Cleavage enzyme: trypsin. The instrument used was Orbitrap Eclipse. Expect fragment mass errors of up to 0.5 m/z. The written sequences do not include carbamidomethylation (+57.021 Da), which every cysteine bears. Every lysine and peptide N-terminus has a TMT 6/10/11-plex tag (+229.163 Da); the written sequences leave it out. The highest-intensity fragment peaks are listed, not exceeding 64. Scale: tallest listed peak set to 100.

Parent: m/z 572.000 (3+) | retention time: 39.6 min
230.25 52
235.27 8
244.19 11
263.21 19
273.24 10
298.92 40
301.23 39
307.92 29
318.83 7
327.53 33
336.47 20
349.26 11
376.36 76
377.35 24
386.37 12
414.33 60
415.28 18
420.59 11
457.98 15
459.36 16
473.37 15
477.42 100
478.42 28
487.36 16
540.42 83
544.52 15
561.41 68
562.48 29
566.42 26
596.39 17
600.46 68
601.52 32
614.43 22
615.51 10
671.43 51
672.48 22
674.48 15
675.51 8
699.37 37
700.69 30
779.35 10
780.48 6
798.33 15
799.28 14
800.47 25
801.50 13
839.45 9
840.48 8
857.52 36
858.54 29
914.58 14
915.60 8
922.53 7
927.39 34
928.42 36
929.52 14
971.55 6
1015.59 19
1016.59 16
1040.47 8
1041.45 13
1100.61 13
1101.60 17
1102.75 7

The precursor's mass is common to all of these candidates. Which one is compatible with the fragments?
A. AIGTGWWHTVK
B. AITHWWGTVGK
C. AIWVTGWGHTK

C (AIWVTGWGHTK). b and y ions that find a matching peak: 3 for A, 4 for B and 16 for C.

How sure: confident
Identified fragments:
- 376.36: y1
- 477.42: y2
- 614.43: y3
- 307.92: y3++
- 671.43: y4
- 336.47: y4++
- 914.58: y6
- 457.98: y6++
- 1015.59: y7
- 301.23: b1
- 414.33: b2
- 600.46: b3
- 699.37: b4
- 800.47: b5
- 1100.61: b8
- 459.36: y2-H2O
- 596.39: y3-H2O
- 273.24: a1
- 386.37: a2
- 857.52: y5 or b6
- 377.35: y1 13C
- 415.28: b2 13C
- 478.42: y2 13C
- 601.52: b3 13C
- 615.51: y3 13C
- 672.48: y4 13C
- 801.50: b5 13C
- 915.60: y6 13C